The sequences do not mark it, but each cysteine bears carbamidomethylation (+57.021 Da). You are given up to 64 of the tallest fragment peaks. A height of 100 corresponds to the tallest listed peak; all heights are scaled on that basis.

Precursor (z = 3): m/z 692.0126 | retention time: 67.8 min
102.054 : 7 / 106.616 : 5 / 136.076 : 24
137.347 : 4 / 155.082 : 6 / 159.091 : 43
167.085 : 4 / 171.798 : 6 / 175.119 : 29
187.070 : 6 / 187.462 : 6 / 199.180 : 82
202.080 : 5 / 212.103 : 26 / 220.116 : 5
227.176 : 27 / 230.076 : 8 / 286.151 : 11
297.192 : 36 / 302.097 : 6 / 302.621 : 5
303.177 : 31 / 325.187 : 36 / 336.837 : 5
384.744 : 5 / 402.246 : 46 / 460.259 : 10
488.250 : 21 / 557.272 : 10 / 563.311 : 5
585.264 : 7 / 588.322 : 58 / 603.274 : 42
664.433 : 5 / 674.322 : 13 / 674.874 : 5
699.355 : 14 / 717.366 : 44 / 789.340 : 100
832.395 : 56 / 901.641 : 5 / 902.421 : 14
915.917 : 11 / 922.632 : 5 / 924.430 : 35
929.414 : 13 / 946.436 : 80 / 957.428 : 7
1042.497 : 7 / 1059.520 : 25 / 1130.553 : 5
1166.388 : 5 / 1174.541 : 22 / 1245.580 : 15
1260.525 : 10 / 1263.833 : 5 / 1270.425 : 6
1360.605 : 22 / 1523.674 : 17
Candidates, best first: {"IIPGGIYDADLNDEWVQR": 0.70, "IIPGGIYN(deam)ADLNDEWVQR": 0.20}
The fragments do not clearly separate these candidates.
Measured neutral mass: 2073.016 Da
Peak assignments (top candidate):
- 102.054: imm. E
- 136.076: imm. Y
- 155.082: internal PG
- 159.091: imm. W
- 175.119: y1
- 187.070: internal DA
- 199.180: a2
- 202.080: internal ND-CO
- 212.103: internal PGG
- 227.176: b2
- 230.076: internal ND
- 286.151: y2-NH3
- 302.097: internal DAD
- 303.177: y2
- 325.187: internal IPGG
- 402.246: y3
- 488.250: internal PGGIY
- 588.322: y4
- 603.274: internal PGGIYD
- 699.355: y5-H2O
- 717.366: y5
- 832.395: y6
- 915.917: y16-NH3++
- 924.430: y16++
- 929.414: y7-NH3
- 946.436: y7
- 1042.497: y8-NH3
- 1059.520: y8
- 1174.541: y9
- 1245.580: y10
- 1360.605: y11
- 1523.674: y12

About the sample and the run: Origin (species): Homo sapiens. Proteolysis was carried out with trypsin. Fragmentation technique: HCD.